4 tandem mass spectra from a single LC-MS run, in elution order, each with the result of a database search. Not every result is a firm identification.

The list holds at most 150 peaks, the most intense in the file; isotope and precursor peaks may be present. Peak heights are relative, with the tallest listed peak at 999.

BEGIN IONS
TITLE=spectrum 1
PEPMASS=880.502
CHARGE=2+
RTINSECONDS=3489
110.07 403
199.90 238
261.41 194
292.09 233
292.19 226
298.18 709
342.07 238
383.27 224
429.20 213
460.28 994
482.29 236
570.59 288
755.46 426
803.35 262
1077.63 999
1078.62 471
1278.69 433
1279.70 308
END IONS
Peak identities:
110.07: immonium H
292.19: y2
298.18: b3
460.28: y4
482.29: b5
755.46: y7
1077.63: y10
1078.62: y10 isotope
1278.69: y13
1279.70: y13 isotope
Call: SPLLAGGSPPQPVVPAHK[Label:13C(6)15N(2)]
Confidence: fairly confident, 90%
Competing matches: none
Chemical formula: C74[13C]6H130N20[15N]2O22
Calculated monoisotopic mass: 1758.9872 Da
Taxon: Homo sapiens

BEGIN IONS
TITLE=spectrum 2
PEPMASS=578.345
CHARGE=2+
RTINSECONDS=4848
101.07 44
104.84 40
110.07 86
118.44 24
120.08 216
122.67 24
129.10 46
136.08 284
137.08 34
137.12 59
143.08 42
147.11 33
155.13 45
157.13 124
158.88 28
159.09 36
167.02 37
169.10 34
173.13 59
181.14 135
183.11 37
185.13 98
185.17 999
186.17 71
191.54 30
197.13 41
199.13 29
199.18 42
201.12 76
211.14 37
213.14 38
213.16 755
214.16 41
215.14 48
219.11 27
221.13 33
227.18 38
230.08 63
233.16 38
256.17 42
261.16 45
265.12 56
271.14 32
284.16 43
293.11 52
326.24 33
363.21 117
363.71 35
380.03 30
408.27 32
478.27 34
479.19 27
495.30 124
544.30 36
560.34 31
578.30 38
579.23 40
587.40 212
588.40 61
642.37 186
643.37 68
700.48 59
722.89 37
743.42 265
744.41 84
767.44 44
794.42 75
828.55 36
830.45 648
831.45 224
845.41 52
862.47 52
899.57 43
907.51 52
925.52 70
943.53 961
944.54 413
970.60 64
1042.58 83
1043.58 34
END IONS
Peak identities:
120.08: immonium F
173.13: int(LS-CO)
181.14: y1
183.11: int(LS-H2O)
185.17: a2
186.17: a2 isotope
201.12: int(LS)
213.16: b2
214.16: b2 isotope
326.24: b3
363.21: y6-H2O²⁺
363.71: y6-H2O²⁺ isotope
408.27: y3
478.27: y4-NH3
495.30: y4
642.37: y5
643.37: y5 isotope
743.42: y6
830.45: y7
831.45: y7 isotope
862.47: b8
925.52: y8-H2O
943.53: y8
944.54: y8 isotope
Call: LVLSTFSNIR[Label:13C(6)]
Confidence: confident, 99%
Competing matches: none
Chemical formula: C46[13C]6H88N14O15
Calculated monoisotopic mass: 1154.6755 Da
Taxon: Homo sapiens

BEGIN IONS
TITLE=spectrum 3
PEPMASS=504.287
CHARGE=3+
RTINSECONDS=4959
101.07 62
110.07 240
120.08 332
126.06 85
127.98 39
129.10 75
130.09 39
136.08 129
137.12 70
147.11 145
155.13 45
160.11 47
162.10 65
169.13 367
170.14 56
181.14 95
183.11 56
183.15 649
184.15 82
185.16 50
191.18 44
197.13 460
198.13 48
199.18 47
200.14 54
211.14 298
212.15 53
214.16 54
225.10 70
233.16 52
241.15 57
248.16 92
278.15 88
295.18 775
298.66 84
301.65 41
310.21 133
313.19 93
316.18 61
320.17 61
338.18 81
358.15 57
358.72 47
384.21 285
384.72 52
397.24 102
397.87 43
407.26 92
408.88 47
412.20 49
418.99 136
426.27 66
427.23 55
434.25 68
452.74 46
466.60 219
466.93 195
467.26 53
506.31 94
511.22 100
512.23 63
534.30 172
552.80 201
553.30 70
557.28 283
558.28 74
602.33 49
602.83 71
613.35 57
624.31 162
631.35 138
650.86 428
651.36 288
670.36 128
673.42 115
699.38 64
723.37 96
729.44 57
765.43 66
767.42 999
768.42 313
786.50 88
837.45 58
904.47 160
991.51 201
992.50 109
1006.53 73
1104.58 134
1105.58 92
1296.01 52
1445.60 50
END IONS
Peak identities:
110.07: immonium H
120.08: immonium F
169.13: int(PV-CO)
170.14: int(PV-CO) isotope
181.14: y1
183.15: a2
184.15: a2 isotope
197.13: int(PV)
198.13: int(PV) isotope
211.14: b2
212.15: b2 isotope
225.10: int(SH)
278.15: y2-NH3
295.18: y2
310.21: int(PVL)
320.17: int(LSH-H2O)
338.18: int(LSH)
384.21: y6²⁺
397.24: int(PVLS)
407.26: b4
452.74: y7²⁺
466.60: y12³⁺
466.93: y12³⁺ isotope
467.26: y12³⁺ 2nd isotope
534.30: int(PVLSH)
552.80: y9²⁺
553.30: y9²⁺ isotope
557.28: y4
558.28: y4 isotope
602.33: y10²⁺
602.83: y10²⁺ isotope
650.86: y11²⁺
651.36: y11²⁺ isotope
670.36: y5
699.38: y12²⁺
767.42: y6
768.42: y6 isotope
904.47: y7
991.51: y8
1104.58: y9
1105.58: y9 isotope
Call: LPPVLSHPIFDNR[Label:13C(6)]
Confidence: confident, 99%
Competing matches: none
Chemical formula: C64[13C]6H109N19O18
Calculated monoisotopic mass: 1509.8399 Da
Taxon: Homo sapiens

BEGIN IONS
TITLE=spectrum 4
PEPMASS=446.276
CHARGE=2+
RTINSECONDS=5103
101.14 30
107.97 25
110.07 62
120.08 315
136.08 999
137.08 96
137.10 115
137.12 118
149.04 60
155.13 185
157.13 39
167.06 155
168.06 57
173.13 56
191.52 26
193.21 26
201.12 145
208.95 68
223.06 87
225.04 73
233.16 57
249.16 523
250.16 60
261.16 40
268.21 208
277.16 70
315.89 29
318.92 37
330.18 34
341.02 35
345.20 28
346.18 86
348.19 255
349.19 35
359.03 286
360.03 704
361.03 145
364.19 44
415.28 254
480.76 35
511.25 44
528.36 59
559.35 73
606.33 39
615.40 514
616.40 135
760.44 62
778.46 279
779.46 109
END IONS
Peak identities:
120.08: immonium F
136.08: immonium Y
137.08: immonium Y isotope
137.12: y1-H2O
155.13: y1
173.13: int(SL-CO)
201.12: int(SL)
233.16: int(LF-CO)
249.16: a2
250.16: a2 isotope
261.16: int(LF)
268.21: y2
277.16: b2
330.18: int(SLF-H2O)
346.18: b3-H2O
348.19: int(SLF)
349.19: int(SLF) isotope
364.19: b3
415.28: y3
528.36: y4
606.33: b5-H2O
615.40: y5
616.40: y5 isotope
760.44: y6-H2O
778.46: y6
779.46: y6 isotope
Call: LYSLFLK[Label:13C(6)15N(2)]
Confidence: tentative, 50%
Competing matches: LYSIFIK[Label:13C(6)15N(2)] [tentative, 50%]
The sequence fits with Ile and with Leu.

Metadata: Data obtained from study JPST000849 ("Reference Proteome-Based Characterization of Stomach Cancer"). Organism of origin: Homo sapiens. The sample: strain: SNU-1; material: cells; health: stomach cancer; fraction: fraction 7. Digestion of the proteins employed trypsin. The instrument in this experiment was Q Exactive; ions were fragmented by HCD.